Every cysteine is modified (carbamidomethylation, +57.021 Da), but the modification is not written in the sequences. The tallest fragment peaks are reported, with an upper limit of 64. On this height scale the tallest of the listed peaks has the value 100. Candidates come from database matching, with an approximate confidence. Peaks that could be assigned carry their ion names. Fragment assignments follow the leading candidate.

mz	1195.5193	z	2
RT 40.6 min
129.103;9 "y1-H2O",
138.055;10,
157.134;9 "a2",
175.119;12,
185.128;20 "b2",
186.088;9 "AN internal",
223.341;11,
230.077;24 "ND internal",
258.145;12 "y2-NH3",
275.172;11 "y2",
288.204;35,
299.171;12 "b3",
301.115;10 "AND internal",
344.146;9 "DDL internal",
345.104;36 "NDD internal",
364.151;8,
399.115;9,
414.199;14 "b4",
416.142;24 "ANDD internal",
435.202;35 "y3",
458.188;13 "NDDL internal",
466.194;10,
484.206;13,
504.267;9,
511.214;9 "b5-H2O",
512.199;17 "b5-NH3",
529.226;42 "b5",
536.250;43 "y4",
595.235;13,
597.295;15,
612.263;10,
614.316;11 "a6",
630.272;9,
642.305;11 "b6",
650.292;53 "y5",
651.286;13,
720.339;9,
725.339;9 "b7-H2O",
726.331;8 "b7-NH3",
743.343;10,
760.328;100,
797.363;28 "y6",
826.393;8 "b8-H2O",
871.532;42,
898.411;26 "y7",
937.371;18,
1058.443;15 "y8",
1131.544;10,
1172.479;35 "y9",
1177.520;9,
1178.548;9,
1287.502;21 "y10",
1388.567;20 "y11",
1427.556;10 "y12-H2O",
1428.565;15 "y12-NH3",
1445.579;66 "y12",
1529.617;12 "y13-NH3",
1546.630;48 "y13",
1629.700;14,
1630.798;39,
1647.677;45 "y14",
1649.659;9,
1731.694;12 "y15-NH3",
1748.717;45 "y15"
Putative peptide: LANDDLTTTGTDNCTFNTCQK
Chance of being right: 0.99
Calculated monoisotopic mass: 2389.0162 Da; Precursor error: +3.3 ppm; Backbone bonds with an ion: 18 of 20; Species: Homo sapiens; Measured neutral mass: 2389.024 Da

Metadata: Taxonomy: Homo sapiens. Experimental condition: material: liver tissue; method: LC-MS/MS, Q Exactive HF. For these spectra the fragmentation method was HCD.